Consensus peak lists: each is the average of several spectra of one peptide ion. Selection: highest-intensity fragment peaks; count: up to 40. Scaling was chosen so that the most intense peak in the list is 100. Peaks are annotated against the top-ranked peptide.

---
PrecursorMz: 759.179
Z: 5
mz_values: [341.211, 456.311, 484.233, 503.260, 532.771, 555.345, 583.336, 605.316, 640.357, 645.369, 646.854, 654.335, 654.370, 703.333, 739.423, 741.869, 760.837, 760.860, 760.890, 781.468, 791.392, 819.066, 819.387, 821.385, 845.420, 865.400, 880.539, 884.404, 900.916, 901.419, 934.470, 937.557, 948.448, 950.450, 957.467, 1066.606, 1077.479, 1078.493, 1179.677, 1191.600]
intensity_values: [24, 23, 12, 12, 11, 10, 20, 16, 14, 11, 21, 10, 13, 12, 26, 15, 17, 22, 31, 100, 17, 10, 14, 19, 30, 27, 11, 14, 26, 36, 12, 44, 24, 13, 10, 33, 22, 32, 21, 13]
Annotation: y5 = 503.260, a5 = 555.345, b5 = 583.336, b6 = 640.357, y13++ = 741.869, y15++ = 865.400, y16++ = 900.916, y16++ M+1 = 901.419, y17++ = 950.450, b10 = 1191.600
Putative IDs:
1) VLEQIGHEWVFPTVGEAVASC[Carbamidomethyl]DYVLHSHKPGMAK (60%)
2) another sequence or form (40%)

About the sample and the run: The analysed material came from Zea mays. MS2 fragmentation method: CID.